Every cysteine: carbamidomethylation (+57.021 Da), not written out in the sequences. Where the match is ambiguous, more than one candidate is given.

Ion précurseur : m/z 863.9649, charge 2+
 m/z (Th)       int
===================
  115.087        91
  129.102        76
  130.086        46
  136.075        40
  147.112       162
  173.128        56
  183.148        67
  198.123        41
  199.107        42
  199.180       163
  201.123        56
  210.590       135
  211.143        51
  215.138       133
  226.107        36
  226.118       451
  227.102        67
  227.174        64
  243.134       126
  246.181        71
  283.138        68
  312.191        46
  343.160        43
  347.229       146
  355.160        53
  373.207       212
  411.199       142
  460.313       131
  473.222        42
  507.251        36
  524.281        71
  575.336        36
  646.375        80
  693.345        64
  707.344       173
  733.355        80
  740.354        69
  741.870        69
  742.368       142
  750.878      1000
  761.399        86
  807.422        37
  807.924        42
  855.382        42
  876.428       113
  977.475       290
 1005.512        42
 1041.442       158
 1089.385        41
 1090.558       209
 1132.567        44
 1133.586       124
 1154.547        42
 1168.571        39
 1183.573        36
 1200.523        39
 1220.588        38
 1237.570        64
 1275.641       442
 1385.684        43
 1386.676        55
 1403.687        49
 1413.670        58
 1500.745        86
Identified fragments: y1 (147.112); y2 (246.181); y3 (347.229); y4 (460.313); y5 (575.336); y6 (646.375); y7 (761.399); y8 (876.428); y9 (977.475); y10 (1090.558); y12 (1275.641); y13 (1403.687); y14 (1500.745); y14(2+) (750.878); y15(2+) (807.422); b2 (227.174); y1-H2O (129.102); y1-NH3 (130.086); y13-H2O (1385.684); y13-NH3 (1386.676); y13-H2O(2+) (693.345); y14-H2O(2+) (741.870); y14-NH3(2+) (742.368); a2 (199.180); int. TV-CO (173.128); int. LP-CO (183.148); int. PQ-CO (198.123); int. TV (201.123); int. LP (211.143); int. LT (215.138); int. PQ (226.118); int. PQG (283.138); int. PQGQ (411.199); int. PQGQL (524.281); y15(2+) M+1 (807.924)
Ranking:
1) LLPQGQLTDDADITVK, 99%
Modifications: none
Chemical formula: C75H127N19O27
Monoisotopic mass: 1725.9149 Da
Cleavages seen: 14 of 15
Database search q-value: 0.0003
Neutral mass: 1725.915 Da
Residues whose order the peaks leave open: G5-Q6

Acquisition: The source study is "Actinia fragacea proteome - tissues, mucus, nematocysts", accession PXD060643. The specimen is from Actinia fragacea. Experimental condition: material: nematocysts; extract: SDT buffer protein extract, trypsin digest. Digestion of the proteins employed trypsin. Note that the instrument was Q Exactive HF.